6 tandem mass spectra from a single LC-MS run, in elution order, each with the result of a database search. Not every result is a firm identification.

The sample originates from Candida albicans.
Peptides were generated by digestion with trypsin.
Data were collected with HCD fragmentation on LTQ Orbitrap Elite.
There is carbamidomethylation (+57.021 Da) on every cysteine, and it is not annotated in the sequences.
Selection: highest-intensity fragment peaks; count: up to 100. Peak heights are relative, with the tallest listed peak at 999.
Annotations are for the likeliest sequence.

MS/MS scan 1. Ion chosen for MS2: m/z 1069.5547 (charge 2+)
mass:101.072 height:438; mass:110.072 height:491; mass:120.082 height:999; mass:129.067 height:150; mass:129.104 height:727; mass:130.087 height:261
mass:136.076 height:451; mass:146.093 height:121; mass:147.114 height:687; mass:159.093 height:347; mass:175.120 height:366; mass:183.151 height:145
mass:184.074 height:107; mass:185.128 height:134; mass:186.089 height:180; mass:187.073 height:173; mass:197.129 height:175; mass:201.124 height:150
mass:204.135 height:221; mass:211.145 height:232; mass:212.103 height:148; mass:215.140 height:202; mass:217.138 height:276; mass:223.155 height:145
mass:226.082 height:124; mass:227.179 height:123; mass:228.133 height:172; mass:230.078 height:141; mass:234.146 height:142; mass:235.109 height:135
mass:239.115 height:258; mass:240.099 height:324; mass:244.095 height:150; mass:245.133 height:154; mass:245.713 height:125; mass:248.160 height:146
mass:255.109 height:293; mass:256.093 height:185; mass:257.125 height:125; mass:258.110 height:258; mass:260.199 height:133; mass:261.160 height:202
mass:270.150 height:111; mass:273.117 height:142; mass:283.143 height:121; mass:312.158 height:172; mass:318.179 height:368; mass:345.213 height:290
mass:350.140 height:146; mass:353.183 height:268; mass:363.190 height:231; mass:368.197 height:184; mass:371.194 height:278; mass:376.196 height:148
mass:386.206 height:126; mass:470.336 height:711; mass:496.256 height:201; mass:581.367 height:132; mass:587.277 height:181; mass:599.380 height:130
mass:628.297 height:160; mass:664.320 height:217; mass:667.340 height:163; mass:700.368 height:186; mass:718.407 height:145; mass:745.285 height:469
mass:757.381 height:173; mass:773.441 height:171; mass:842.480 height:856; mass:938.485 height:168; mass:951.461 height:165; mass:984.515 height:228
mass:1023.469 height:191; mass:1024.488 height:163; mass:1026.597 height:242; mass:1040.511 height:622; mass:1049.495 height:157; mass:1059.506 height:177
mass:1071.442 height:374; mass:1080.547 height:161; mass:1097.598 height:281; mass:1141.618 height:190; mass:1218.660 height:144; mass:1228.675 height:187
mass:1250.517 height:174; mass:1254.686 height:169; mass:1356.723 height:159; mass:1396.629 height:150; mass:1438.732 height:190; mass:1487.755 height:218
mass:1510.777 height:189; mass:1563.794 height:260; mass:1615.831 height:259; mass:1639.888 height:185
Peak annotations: 147.11 y1 +K | 204.14 y2 +G | 318.18 y3 +N | 1040.51 y9 | 587.28 b6 | 700.37 b7 +L | 757.38 b8 +G | 984.52 b10 +LN | 1097.60 b11 +I | 129.10 y1-H2O | 130.09 y1-NH3 | 1023.47 y9-NH3 | 283.14 b3-H2O | 101.07 Imm-Q | 120.08 Imm-F | 136.08 Imm-Y
Match: KGDSAQLGLNIPLSDFYNGK selected as M+1
Confidence: highly likely
Mods: none | Chemical formula: C95H149N25O31 | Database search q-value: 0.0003 | Protein: DnaJ-related protein SCJ1 (CAALFM_C601460CA, A0A1D8PPM1) | Organism: Candida albicans

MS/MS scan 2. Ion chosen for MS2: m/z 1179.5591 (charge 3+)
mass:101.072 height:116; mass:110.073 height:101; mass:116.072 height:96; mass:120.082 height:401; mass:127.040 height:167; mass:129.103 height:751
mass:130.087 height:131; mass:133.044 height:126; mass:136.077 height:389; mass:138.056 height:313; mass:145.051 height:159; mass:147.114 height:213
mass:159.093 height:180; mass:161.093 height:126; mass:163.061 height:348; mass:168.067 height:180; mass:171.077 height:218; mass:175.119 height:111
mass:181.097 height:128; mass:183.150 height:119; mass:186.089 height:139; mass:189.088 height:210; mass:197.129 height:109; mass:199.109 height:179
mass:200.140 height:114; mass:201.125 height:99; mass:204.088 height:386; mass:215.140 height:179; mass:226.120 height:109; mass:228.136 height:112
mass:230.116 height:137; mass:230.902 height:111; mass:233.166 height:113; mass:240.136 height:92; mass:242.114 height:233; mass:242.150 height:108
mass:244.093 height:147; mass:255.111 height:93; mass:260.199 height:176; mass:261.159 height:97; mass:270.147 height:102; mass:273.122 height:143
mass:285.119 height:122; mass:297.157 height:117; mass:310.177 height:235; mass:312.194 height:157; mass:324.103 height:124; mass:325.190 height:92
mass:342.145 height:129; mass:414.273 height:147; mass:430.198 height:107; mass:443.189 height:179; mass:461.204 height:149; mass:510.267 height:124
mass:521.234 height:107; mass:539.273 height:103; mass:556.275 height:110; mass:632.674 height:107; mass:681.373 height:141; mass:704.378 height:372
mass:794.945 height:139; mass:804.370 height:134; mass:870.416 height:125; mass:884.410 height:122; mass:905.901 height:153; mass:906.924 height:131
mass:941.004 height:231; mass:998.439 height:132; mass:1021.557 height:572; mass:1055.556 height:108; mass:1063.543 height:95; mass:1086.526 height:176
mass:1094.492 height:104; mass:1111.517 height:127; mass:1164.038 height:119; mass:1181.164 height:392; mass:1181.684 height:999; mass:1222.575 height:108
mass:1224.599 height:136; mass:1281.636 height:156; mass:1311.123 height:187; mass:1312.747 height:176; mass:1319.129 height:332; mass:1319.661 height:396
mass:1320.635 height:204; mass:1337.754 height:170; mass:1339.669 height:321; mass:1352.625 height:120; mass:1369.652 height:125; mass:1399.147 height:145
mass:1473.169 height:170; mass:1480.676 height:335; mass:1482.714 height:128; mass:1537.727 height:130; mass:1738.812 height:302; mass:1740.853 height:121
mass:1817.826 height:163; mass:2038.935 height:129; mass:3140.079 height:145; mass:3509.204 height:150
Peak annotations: 147.11 y1 +K | 310.18 y2 +Y | 884.41 y7 | 998.44 y8 +N | 1111.52 y9 +L | 556.28 y9²⁺ | 1224.60 y10 +I | 1281.64 y11 +G | 1319.13 y23²⁺ | 1399.15 y24²⁺ +C | 1480.68 y25²⁺ +Y | 189.09 b2 +TS | 461.20 b5 +ANS | 129.10 y1-H2O | 130.09 y1-NH3 | 1094.49 y9-NH3 | 171.08 b2-H2O | 242.11 b3-H2O | 443.19 b5-H2O | 161.09 a2 | 255.11 int SAN-H2O | 273.12 int SAN | 312.19 int PTI | 101.07 Imm-Q | 133.04 Imm-C(cam) | 136.08 Imm-Y
Match: TSANSIYCPTILQAELDCQSGILNSEDKDYK selected as M+3
Confidence: highly likely
Mods: only the fixed ones | Chemical formula: C149H237N39O56S2 | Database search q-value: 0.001 | Protein: Proteasome regulatory particle lid subunit (RPN6, A0A1D8PLW8) | Organism: Candida albicans

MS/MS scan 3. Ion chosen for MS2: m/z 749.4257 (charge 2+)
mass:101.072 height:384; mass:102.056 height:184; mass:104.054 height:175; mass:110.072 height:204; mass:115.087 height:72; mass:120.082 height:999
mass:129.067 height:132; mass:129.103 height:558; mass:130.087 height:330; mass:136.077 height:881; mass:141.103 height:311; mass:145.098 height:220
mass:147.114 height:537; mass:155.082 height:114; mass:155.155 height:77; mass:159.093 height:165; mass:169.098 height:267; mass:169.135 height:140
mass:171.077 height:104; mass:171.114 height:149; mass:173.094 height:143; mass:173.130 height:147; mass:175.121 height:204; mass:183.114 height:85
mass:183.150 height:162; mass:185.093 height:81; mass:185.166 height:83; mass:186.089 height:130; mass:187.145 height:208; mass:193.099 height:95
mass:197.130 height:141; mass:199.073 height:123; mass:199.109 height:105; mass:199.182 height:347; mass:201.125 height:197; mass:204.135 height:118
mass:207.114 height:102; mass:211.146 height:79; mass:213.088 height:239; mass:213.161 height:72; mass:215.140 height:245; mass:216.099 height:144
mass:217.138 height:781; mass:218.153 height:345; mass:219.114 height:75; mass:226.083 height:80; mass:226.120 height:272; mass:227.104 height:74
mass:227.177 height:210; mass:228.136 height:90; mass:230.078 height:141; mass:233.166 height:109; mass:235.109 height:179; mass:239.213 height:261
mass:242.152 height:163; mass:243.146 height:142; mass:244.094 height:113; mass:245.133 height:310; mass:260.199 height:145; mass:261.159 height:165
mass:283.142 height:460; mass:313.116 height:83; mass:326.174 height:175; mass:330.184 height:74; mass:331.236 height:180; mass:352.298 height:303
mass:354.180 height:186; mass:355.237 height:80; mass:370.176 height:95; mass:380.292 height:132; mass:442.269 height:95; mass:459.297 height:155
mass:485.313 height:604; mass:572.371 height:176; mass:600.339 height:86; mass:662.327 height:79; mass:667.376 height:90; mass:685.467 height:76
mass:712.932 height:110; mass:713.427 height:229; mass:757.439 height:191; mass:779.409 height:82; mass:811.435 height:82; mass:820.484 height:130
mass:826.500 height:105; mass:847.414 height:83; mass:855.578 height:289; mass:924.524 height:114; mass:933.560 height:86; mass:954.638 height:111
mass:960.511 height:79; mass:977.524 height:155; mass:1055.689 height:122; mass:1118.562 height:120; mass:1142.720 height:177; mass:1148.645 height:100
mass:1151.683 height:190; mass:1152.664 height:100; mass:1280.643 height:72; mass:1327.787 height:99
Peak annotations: 147.11 y1 +K | 260.20 y2 +L | 485.31 y4 +PQ | 600.34 y5 +D | 713.43 y6 +L | 826.50 y7 +L | 1151.68 y10 +PDL | 245.13 b2 +MI | 129.10 y1-H2O | 130.09 y1-NH3 | 217.14 a2 | 101.07 Imm-Q | 104.05 Imm-M
Match: MITPDLLLDPQLK selected as M+1
Confidence: almost certain
Mods: none | Chemical formula: C68H117N15O20S | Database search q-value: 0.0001 | Protein: ER membrane protein complex subunit 3 (CAALFM_C702470CA, A0A1D8PR41) | Organism: Candida albicans

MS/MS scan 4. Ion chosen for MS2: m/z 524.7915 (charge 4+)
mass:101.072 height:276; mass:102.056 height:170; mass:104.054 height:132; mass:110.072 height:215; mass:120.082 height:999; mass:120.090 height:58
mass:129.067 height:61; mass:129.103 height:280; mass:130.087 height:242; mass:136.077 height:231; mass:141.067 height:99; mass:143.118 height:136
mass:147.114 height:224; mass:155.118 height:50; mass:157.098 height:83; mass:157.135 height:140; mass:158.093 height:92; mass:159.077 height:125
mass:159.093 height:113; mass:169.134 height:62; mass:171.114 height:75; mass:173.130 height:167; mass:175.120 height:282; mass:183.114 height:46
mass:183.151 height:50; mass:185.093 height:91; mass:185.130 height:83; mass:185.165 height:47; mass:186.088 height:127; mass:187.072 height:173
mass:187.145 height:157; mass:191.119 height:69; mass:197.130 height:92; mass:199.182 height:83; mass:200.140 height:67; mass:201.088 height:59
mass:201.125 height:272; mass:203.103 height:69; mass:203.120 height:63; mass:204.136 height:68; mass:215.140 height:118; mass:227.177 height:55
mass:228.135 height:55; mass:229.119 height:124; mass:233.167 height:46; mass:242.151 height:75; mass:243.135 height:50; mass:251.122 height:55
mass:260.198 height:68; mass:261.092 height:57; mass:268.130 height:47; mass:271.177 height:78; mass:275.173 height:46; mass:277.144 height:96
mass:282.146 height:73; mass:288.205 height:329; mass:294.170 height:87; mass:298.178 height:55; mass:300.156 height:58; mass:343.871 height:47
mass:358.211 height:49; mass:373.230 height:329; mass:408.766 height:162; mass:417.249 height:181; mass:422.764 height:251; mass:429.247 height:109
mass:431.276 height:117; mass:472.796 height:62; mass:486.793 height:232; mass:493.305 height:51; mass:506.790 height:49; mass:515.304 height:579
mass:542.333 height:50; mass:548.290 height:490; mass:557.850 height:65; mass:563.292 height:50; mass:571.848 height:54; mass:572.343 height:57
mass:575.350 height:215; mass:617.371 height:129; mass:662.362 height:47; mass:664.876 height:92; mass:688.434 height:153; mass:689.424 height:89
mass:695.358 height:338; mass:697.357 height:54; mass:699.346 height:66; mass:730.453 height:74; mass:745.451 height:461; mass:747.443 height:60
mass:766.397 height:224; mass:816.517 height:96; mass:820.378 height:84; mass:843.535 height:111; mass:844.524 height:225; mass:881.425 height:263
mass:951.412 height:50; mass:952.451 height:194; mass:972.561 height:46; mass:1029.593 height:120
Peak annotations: 175.12 y1 +R | 288.21 y2 +L | 417.25 y3 +E | 548.29 y4 +M | 695.36 y5 +F | 766.40 y6 +A | 881.43 y7 +D | 952.45 y8 +A | 294.17 b2 +HR | 575.35 b5 +PIA | 688.43 b6 +L | 745.45 b7 +G | 373.23 b7²⁺ | 844.52 b8 +V | 422.76 b8²⁺ | 486.79 b9²⁺ +Q | 1029.59 b10 +G | 515.30 b10²⁺ | 343.87 b10³⁺ | 571.85 b11²⁺ +L | 664.88 b13²⁺ +AD | 158.09 y1-NH3 | 271.18 y2-NH3 | 277.14 b2-NH3 | 506.79 b10-NH3²⁺ | 129.10 int GV-CO | 143.12 int LG-CO | 157.10 int GV | 157.14 int IA-CO | 159.08 int AD-CO | 171.11 int LG | 185.13 int IA | 186.09 int QG | 187.07 int AD | 200.14 int VQ-CO | 215.14 int EL-CO | 228.14 int VQ | 242.15 int ALG | 243.14 int EL | 261.09 int ME | 300.16 int LAD | 101.07 Imm-Q | 102.06 Imm-E | 104.05 Imm-M | 110.07 Imm-H | 120.08 Imm-F
Match: HRPIALGVQGLADAFMELR selected as M+2
Confidence: almost certain
Mods: none | Chemical formula: C93H152N28O25S | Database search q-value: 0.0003 | Protein: Ribonucleoside-diphosphate reductase (RNR1, Q5A0N3) | Organism: Candida albicans

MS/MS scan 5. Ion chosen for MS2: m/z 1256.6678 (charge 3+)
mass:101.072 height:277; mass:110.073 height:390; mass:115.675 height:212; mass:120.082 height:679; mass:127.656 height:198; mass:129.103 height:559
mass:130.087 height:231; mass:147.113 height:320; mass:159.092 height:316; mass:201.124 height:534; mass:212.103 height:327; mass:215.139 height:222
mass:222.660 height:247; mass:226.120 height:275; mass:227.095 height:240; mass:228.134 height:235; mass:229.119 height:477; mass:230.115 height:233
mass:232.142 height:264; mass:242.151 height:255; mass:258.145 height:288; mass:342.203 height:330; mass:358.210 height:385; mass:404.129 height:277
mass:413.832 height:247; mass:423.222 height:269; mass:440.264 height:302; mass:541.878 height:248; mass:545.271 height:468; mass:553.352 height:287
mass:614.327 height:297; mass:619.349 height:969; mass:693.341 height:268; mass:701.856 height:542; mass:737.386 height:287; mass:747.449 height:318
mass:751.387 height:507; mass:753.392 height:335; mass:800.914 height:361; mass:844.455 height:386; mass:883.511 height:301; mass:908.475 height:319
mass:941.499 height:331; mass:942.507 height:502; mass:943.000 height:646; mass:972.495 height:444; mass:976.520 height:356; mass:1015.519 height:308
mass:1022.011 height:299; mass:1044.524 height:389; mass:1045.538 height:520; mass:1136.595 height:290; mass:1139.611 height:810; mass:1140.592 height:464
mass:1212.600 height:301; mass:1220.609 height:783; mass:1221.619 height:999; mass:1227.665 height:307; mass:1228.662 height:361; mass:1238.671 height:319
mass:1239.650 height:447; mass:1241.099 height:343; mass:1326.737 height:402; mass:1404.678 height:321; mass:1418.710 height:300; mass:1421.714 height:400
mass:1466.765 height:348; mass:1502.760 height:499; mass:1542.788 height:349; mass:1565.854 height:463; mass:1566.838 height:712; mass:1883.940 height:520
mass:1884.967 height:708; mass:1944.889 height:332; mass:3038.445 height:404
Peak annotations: 147.11 y1 +K | 423.22 y3 +FE | 619.35 y5 +PV | 747.45 y6 +K | 1139.61 y9 +YTQ | 1238.67 y10 +V | 1466.77 y12 +DL | 1565.85 y13 +V | 844.46 b7 | 701.86 b12²⁺ | 751.39 b13²⁺ +V | 800.91 b14²⁺ +V | 908.48 b17²⁺ +ASG | 1044.52 b20²⁺ +ANS | 129.10 y1-H2O | 130.09 y1-NH3 | 258.15 y2-H2O | 1502.76 y28-NH3²⁺ | 693.34 b12-NH3²⁺ | 358.21 int TQK | 101.07 Imm-Q | 110.07 Imm-H | 120.08 Imm-F
Match: LKDHHNVICLGDVVASGANSIVDLVYTQKPVFEK selected as M+2
Confidence: highly likely
Mods: only the fixed ones | Chemical formula: C168H269N45O51S | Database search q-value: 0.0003

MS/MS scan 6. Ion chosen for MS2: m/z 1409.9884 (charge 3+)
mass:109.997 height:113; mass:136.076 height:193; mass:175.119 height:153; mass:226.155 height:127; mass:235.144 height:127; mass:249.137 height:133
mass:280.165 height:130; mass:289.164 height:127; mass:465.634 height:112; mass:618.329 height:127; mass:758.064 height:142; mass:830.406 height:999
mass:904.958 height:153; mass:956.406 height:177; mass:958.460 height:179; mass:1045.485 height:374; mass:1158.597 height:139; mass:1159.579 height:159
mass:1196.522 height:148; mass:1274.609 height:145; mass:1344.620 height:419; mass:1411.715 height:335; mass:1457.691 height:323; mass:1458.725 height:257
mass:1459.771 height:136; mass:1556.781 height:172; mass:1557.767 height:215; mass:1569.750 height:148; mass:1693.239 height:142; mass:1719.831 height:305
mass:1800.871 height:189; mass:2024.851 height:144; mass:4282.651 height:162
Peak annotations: 175.12 y1 +R | 289.16 y2 +N | 618.33 y5 +ESI | 830.41 y7 +PD | 958.46 y8 +Q | 1045.49 y9 +S | 1158.60 y10 +L | 1344.62 y12 +AD | 1556.78 y14 +VI | 1719.83 y15 +Y | 235.14 a2 | 136.08 Imm-Y
Match: VYALDTSQDHTECMQMLQDAGIYVIADLSQPDESINR selected as M+1
Confidence: more likely than not
Alternative assignments: VYALDTSQDHTECMQ[Deamidated]MLQDAGIYVIADLSQPDESINR (less likely)
The 1 Da shift has two readings: isotope or deamidation.